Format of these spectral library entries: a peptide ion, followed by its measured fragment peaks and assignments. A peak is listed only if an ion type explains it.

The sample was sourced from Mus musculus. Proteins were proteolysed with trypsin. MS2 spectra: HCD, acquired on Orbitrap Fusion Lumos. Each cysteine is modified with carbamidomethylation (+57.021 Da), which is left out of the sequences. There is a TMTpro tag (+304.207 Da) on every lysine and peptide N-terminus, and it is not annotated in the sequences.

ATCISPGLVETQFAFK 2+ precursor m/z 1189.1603
268.166;33 [int(PGL)]
305.214;44 [whole tag]
348.256;26 [a1]
376.251;78 [b1]
451.320;71 [y1]
477.298;44 [b2]
598.389;48 [y2]
637.329;81 [b3]
669.427;45 [y3]
750.415;72 [b4]
816.498;46 [y4]
837.449;100 [b5]
1203.672;37 [b9]
Probability: 99%

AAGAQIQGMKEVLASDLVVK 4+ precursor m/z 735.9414
101.071;5 [Q immonium]
242.150;8 [int(QI)]
274.103;3 [int(ASD)]
305.215;9 [whole tag]
316.150;4 [int(SDL)]
376.252;6 [b1]
387.188;4 [int(LASD)]
447.289;6 [b2]
451.320;71 [y1]
504.310;17 [b3]
550.389;100 [y2]
562.352;10 [int(KE)]
575.348;21 [b4]
621.372;11 [int(GMK)]
649.457;31 [y3]
661.422;5 [int(KEV)]
693.394;4 [int(MKE)]
703.406;78 [b5]
749.429;6 [int(QGMK)]
750.415;22 [int(GMKE)]
762.542;8 [y4]
782.961;15 [b10(2+)]
816.490;25 [b6]
847.482;28 [b11(2+)]
877.566;4 [y5]
897.016;25 [b12(2+)]
944.547;8 [b7]
953.559;8 [b13(2+)]
964.599;6 [y6]
989.078;5 [b14(2+)]
1035.639;4 [y7]
1090.106;20 [b16(2+)]
1146.645;3 [b17(2+)]
Probability: 99%

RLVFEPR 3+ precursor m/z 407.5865
102.055;3 [E immonium]
112.087;6 [R-NH3 immonium]
120.081;9 [F immonium]
158.092;7 [y1-NH3]
175.119;32 [y1]
213.159;2 [int(LV)]
231.161;7 [b1(2+)]
254.161;5 [y2-H2O]
255.145;21 [y2-NH3]
272.172;100 [y2]
287.704;3 [b2(2+)]
305.215;8 [whole tag]
337.238;5 [b3(2+)]
401.217;2 [y3]
410.772;4 [b4(2+)]
475.290;11 [b5(2+)]
548.282;15 [y4]
557.375;10 [b2-NH3]
647.351;6 [y5]
656.442;5 [b3-NH3]
760.435;10 [y6]
Probability: 99%